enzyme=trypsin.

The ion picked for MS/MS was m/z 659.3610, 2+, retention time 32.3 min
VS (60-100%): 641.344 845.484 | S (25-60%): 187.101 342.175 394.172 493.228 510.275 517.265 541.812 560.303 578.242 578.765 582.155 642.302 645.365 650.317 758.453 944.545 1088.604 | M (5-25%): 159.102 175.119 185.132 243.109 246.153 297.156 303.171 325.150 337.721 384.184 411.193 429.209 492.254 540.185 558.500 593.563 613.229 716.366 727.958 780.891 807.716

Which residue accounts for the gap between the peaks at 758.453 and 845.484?
For a gap of 87.031, the match is serine (S), with residue mass 87.032.

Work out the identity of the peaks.
175.119,y(1) +R
645.365,y(5)
758.453,y(6) +L
845.484,y(7) +S
944.545,y(8) +V
1088.604,y(10) +GS

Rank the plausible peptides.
{"AASGSVSLQTLQR": 0.99}

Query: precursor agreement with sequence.
That is an error of +2.0 ppm, since the calculated m/z is 659.3597.

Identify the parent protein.
RecQ-mediated genome instability protein 1 (TGME49_220260, S8F5M1), residues 45 to 57.